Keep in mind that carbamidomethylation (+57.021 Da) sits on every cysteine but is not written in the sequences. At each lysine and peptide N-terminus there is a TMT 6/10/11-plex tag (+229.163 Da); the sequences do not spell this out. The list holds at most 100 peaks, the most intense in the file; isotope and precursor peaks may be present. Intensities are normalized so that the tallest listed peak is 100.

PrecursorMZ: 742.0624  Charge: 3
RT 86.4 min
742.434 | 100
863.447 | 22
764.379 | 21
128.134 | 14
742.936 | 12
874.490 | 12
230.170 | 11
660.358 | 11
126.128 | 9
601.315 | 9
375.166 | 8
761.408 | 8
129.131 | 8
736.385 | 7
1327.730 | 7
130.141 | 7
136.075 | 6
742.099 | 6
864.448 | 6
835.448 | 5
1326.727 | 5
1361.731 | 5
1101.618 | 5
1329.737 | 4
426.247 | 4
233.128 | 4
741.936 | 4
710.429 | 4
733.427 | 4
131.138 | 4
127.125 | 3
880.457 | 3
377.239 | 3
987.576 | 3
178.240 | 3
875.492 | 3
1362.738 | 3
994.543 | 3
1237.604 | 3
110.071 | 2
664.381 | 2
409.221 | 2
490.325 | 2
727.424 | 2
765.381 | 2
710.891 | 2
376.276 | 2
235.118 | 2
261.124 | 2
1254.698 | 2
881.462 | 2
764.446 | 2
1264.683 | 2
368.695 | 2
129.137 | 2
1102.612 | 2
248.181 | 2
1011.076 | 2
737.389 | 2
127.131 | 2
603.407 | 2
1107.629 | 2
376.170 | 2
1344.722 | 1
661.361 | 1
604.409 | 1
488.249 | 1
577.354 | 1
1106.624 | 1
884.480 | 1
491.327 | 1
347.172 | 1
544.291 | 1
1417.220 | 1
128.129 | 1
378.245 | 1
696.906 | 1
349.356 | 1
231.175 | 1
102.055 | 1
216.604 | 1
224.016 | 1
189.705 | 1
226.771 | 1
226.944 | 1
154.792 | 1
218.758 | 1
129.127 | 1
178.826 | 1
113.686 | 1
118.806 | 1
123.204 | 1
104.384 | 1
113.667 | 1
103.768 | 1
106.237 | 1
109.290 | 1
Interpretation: GQEGYVPYNILTPHPGPR [99%]
Mods: only the fixed ones; Precursor error: +0.6 ppm; Bond coverage: 11 of 17; Source protein: SH3 domain-containing protein (EPS8L1, A0ABI8ARU6); Residues: 590-607; Precursor neutral mass: 2223.165 Da; Order not fixed by the main ion series: G1-E3, P13-H14, P15-R18
Peaks accounted for: 102.055 -> imm E | 110.071 -> imm H | 126.128 -> reporter ion | 127.125 -> reporter ion | 127.131 -> reporter ion | 128.129 -> reporter ion | 128.134 -> reporter ion | 129.127 -> reporter ion | 129.131 -> reporter ion | 129.137 -> reporter ion | 130.141 -> reporter ion | 131.138 -> reporter ion | 136.075 -> imm Y | 230.170 -> tag ion | 231.175 -> tag ion 13C | 233.128 -> int PY-CO | 235.118 -> int PH | 261.124 -> int PY | 375.166 -> int PYN | 376.170 -> int PYN 13C | 409.221 -> y4-NH3 | 426.247 -> y4 | 488.249 -> int PYNI | 544.291 -> b3 | 601.315 -> b4 | 660.358 -> y6 | 661.361 -> y6 13C | 736.385 -> precursor-NH3+++ | 761.408 -> y7 | 764.379 -> b5 | 765.381 -> b5 13C | 835.448 -> a6 | 863.447 -> b6 | 864.448 -> b6 13C | 874.490 -> y8 | 875.492 -> y8 13C | 987.576 -> y9 | 1101.618 -> y10 | 1102.612 -> y10 13C | 1237.604 -> b9 | 1264.683 -> y11 | 1361.731 -> y12 | 1362.738 -> y12 13C

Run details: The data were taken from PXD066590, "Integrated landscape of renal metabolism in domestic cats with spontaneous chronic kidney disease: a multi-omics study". Biological source: Felis catus. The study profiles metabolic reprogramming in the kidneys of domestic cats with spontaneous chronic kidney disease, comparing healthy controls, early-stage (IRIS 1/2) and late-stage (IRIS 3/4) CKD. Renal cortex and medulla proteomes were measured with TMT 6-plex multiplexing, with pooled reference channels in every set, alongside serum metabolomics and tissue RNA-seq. Experimental condition: material: kidney medulla. The sample was digested using trypsin. Acquired on Orbitrap Fusion Lumos.